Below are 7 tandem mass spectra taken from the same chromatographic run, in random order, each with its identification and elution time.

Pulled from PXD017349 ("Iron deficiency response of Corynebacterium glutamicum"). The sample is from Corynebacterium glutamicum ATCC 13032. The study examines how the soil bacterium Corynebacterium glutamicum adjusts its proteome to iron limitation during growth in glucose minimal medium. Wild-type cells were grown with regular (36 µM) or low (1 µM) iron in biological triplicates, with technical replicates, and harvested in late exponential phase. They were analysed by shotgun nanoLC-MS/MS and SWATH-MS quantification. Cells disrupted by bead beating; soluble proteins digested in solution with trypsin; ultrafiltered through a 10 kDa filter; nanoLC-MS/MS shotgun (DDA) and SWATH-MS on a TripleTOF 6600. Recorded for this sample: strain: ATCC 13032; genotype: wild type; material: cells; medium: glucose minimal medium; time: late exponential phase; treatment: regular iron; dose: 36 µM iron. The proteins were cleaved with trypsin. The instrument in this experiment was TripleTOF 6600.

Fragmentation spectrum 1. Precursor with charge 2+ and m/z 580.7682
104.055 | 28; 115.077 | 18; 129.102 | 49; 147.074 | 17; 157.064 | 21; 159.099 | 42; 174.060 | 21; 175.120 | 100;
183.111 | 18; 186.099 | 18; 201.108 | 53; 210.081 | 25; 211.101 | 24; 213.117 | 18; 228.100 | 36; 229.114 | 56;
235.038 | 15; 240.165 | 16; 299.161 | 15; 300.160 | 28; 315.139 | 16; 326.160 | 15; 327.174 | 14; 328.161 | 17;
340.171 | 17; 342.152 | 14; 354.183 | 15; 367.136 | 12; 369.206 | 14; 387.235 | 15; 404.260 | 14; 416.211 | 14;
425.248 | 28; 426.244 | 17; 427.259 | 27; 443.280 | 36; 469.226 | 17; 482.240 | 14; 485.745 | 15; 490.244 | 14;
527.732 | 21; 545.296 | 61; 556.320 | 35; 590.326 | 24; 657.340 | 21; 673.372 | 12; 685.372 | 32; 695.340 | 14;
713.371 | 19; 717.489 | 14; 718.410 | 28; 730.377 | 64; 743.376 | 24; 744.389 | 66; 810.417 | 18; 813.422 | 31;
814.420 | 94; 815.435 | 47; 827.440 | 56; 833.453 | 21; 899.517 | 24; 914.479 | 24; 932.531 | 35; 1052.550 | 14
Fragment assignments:
y1 175.120
y5 545.296
y6 673.372
y7 730.377
y8 827.440
y9 914.479
y7-NH3 713.371
y8-NH3 810.417
immonium M 104.055
Interpretation: MDSPGQGEIAR (prob. 99%)
tR = 19.8 min

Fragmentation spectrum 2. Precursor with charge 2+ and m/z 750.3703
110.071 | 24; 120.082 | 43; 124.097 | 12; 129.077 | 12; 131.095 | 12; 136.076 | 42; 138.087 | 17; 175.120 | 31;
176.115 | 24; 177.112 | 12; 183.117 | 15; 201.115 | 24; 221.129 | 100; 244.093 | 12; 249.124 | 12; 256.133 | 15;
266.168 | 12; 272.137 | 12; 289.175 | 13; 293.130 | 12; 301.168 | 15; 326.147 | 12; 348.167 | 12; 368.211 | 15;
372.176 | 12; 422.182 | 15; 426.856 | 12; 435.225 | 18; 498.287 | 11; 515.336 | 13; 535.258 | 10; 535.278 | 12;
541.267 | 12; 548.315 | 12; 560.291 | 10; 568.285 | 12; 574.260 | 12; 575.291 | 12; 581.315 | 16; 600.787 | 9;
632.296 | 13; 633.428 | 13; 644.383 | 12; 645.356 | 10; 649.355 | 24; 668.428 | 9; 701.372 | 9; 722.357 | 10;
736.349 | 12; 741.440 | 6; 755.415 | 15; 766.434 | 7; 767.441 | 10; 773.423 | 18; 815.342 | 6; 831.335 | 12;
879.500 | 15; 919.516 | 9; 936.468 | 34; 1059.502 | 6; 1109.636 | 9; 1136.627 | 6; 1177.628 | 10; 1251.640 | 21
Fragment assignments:
y1 175.120
y4 515.336
y5 644.383
y6 773.423
y7 936.468
y9 1136.627
y10 1251.640
b2 249.124
y2-NH3 272.137
y6-H2O 755.415
y9-NH3(2+) 560.291
a2 221.129
immonium F 120.082
immonium Y 136.076
Interpretation: TFDSLYEELLNR (prob. 99%)
tR = 79.9 min

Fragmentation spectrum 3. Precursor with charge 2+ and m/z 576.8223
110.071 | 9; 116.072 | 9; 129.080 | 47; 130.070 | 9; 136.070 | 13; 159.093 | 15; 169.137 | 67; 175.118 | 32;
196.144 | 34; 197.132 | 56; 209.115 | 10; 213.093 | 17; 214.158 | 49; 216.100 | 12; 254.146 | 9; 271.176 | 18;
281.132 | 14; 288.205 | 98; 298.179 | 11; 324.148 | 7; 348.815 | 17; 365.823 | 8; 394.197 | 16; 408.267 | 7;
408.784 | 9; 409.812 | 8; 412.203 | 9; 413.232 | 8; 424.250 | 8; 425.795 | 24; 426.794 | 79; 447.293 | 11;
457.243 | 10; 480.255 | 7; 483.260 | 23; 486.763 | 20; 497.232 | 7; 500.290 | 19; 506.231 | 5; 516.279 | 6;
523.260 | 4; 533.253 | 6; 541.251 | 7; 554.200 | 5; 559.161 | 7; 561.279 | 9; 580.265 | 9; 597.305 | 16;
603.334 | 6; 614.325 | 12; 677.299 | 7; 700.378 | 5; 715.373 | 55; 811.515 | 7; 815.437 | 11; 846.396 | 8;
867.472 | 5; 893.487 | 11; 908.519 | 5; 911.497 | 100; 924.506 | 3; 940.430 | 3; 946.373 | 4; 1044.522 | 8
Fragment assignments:
y1 175.118
y2 288.205
y4 500.290
y5 614.325
y6 715.373
y8 911.497
y2-NH3 271.176
y4-NH3 483.260
y5-NH3 597.305
y8-H2O 893.487
a2 214.158
int. PVT 298.179
Interpretation: QIPVTNPDLR (prob. 99%)
tR = 37.7 min

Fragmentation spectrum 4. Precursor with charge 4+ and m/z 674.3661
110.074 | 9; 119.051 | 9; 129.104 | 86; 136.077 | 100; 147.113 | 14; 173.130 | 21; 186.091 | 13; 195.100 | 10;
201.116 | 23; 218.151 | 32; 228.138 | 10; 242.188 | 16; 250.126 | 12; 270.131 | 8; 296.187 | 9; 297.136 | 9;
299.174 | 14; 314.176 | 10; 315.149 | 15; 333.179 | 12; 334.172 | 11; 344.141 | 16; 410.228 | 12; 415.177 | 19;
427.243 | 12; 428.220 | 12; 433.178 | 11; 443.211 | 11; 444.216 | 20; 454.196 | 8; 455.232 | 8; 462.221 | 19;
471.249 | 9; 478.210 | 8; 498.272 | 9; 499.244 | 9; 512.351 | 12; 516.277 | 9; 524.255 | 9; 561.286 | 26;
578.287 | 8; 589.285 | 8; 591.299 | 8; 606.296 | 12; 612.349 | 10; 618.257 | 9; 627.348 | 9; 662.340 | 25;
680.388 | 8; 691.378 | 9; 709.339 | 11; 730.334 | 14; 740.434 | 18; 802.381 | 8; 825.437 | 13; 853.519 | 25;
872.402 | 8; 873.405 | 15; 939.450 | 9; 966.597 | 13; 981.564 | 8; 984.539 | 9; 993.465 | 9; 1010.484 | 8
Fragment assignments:
y1 147.113
y2 218.151
y3 333.179
y4 462.221
y5 561.286
y6 662.340
y8 939.450
y9 1010.484
b2 242.188
b7 740.434
b8 853.519
b9 966.597
y1-H2O 129.104
y4-H2O 444.216
y9-NH3 993.465
int. ANI 299.174
immonium Y 136.077
Interpretation: IKANIAEILKQEGYIANYTVEDAK (prob. 99%)
tR = 75.0 min

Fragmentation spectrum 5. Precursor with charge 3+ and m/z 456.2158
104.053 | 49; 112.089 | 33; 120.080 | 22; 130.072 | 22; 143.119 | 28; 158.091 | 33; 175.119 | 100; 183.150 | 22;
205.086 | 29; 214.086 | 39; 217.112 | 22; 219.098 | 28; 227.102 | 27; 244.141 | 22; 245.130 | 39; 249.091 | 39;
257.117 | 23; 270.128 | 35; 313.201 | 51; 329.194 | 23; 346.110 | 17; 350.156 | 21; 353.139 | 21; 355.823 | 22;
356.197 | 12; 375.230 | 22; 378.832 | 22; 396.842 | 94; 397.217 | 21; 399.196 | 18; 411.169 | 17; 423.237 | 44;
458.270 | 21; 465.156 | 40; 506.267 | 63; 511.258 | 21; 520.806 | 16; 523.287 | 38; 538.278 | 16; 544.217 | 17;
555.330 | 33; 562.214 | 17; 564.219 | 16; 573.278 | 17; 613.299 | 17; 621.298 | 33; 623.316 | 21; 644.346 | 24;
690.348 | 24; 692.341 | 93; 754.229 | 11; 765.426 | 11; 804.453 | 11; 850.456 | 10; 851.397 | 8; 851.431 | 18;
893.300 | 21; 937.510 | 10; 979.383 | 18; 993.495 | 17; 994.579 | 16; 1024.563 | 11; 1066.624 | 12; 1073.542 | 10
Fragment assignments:
y1 175.119
y3 375.230
y4 506.267
y5 621.298
y6 692.341
b2 249.091
b4 465.156
b5 562.214
y1-NH3 158.091
y2-H2O 244.141
y4-NH3(2+) 245.130
b5-H2O 544.217
immonium M 104.053
Interpretation: TM[Oxidation]TDPIADMLSR (prob. 99%)
tR = 68.5 min

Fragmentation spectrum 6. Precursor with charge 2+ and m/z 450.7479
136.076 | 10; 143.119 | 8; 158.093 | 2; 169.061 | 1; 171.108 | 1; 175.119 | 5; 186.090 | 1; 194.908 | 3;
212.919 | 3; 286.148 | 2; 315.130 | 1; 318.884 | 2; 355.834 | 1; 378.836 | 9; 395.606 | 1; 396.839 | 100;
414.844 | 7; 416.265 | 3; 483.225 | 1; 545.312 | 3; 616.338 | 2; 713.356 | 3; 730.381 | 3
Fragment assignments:
y1 175.119
y3 416.265
y4 545.312
y5 616.338
y6 730.381
y1-NH3 158.093
y2-NH3 286.148
y6-NH3 713.356
a2 143.119
Interpretation: GINAEIQR (prob. 99%)
tR = 21.5 min

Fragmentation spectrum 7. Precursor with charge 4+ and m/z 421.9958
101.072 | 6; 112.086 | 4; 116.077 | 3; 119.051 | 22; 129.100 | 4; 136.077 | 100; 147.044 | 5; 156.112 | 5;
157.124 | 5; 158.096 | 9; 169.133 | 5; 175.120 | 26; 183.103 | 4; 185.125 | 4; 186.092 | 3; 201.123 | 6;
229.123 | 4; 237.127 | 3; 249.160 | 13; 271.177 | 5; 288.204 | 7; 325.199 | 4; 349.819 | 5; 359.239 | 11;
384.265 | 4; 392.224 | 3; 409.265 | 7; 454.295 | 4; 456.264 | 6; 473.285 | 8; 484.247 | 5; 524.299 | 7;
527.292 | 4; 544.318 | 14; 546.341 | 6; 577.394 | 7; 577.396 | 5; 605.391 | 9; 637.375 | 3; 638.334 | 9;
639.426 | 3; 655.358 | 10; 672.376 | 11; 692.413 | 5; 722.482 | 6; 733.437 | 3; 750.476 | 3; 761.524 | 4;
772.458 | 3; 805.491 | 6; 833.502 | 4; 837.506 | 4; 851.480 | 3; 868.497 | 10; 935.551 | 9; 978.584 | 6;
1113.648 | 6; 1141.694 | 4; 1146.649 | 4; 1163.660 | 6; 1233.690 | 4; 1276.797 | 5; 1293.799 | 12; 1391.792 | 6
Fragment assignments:
y1 175.120
y2 288.204
y3 359.239
y4 473.285
y5 544.318
y6 672.376
y8 868.497
y11 1293.799
y2-NH3 271.177
y4-NH3 456.264
y5-NH3 527.292
y6-NH3 655.358
y8-NH3 851.480
y10-NH3 1163.660
y12-NH3 1391.792
a2 249.160
immonium Q 101.072
immonium R-NH3 112.086
immonium Y 136.077
Interpretation: YLDLRRPVQANALR (prob. 99%)
tR = 46.0 min